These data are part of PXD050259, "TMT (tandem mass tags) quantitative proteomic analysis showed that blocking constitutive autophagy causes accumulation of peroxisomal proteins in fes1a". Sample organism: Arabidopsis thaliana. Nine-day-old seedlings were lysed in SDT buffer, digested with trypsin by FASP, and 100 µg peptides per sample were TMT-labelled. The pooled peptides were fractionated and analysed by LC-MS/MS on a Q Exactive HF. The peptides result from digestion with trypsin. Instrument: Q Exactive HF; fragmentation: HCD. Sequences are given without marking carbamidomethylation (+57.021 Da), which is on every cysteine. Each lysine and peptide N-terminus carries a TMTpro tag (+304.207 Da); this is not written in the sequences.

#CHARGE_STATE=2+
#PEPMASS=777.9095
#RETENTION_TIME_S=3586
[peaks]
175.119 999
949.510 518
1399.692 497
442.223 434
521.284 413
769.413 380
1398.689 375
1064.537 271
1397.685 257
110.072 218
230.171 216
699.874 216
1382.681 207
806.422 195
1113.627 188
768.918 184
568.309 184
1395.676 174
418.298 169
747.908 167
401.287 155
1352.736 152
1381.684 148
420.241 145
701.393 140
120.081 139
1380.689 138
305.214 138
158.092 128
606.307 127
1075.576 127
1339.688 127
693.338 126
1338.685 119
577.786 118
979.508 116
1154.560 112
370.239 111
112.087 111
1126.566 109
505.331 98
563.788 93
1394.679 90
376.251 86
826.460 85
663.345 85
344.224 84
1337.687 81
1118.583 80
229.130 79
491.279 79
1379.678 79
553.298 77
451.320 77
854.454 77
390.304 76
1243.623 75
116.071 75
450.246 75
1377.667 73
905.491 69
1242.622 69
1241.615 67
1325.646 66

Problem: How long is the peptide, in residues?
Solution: Peptide length = 12 residues.

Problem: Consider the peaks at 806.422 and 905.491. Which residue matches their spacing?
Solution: A residue mass of 99.068, that of valine (V), matches the observed gap of 99.069.

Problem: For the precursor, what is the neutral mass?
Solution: 1553.804 Da, which is the difference m/z − 1.00728 multiplied by 2.

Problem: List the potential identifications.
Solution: ADDSLVEAGFAR
Assignment confidence: 99%

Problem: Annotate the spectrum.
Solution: y1 = 175.12, y4 = 450.25, y5 = 521.28, y9 = 949.51, y10 = 1064.54, b1 = 376.25, b2 = 491.28, b3 = 606.31, b4 = 693.34, b5 = 806.42, b6 = 905.49, b11 = 1380.69, y1-NH3 = 158.09, y2-NH3 = 229.13, imm(R-NH3) = 112.09, imm(F) = 120.08, intact tag = 305.21, b11 iso1 = 1381.68, b11 iso2 = 1382.68